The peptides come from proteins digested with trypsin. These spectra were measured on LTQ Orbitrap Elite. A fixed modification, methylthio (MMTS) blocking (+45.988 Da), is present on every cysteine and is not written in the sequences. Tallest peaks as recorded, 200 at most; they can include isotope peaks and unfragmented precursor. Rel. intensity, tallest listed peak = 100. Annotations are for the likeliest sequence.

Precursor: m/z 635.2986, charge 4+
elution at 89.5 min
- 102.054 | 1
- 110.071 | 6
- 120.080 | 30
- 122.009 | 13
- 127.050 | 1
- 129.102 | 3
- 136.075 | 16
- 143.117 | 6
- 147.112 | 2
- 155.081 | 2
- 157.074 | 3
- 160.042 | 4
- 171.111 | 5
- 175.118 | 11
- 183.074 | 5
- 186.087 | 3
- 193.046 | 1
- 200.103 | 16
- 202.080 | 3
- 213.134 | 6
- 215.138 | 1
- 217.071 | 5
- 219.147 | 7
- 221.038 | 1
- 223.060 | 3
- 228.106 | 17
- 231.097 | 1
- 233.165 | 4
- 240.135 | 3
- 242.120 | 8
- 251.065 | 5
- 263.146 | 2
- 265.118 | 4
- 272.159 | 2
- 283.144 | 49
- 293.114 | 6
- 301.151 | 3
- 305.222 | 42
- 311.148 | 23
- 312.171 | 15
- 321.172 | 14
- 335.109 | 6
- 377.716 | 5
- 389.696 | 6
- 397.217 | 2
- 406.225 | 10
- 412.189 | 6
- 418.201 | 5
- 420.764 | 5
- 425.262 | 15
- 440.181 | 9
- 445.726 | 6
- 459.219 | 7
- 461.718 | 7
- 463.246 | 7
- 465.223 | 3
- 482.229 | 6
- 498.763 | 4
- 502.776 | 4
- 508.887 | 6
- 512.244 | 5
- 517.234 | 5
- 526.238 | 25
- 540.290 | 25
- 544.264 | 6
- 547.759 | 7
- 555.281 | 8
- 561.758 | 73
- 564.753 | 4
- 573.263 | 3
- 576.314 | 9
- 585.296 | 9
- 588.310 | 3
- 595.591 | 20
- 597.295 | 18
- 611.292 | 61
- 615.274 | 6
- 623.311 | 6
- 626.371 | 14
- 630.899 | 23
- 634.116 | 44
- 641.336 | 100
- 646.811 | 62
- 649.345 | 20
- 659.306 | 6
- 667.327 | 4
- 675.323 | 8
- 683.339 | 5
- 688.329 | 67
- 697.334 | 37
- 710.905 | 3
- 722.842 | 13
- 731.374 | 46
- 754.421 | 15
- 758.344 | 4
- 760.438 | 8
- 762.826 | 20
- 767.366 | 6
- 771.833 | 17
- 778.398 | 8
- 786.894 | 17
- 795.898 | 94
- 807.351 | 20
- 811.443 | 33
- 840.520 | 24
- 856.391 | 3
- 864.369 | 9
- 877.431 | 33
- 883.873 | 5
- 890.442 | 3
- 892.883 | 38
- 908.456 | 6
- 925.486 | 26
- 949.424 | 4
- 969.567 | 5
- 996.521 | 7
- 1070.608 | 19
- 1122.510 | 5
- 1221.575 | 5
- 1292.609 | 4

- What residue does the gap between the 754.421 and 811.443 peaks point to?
  Gap: 57.022 | Match: glycine (G) | Residue mass: 57.021

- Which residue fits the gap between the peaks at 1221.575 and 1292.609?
  A gap of 71.034 fits alanine (A), residue mass 71.037.

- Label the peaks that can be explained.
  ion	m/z
y1 +R	175.118
y3 +IH	425.262
y3++	213.134
y4 +D	540.290
y5 +T	641.336
y5++	321.172
y6 +L	754.421
y6++	377.716
y7 +G	811.443
y7++	406.225
y8 +N	925.486
y8++	463.246
y9 +A	996.521
y9++	498.763
y10++ +C	573.263
y12++ +AT	659.306
b2 +SN	202.080
b4 +WR	544.264
b7++ +PHG	418.201
b8++ +S	461.718
b9++ +E	526.238
b10 +A	1122.510
b10++	561.758
b11 +V	1221.575
b11++	611.292
b12 +A	1292.609
b12++	646.811
b13++ +T	697.334
b13+++	465.223
b14++ +C	771.833
b15++ +A	807.351
b16++ +N	864.369
b17++ +G	892.883
b17+++	595.591
b18++ +L	949.424
y7-H2O++	397.217
y8-NH3	908.456
y10-NH3++	564.753
y11-NH3++	615.274
b5-H2O	623.311
b9-H2O++	517.234
b13-H2O++	688.329
b14-H2O++	762.826
b17-H2O++	883.873
internal AN	186.087
internal LT	215.138
internal VAT	272.159
imm E	102.054
imm H	110.071

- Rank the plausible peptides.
  1) SNWRPHGSEAVATCANGLTDIHR: confident, 99%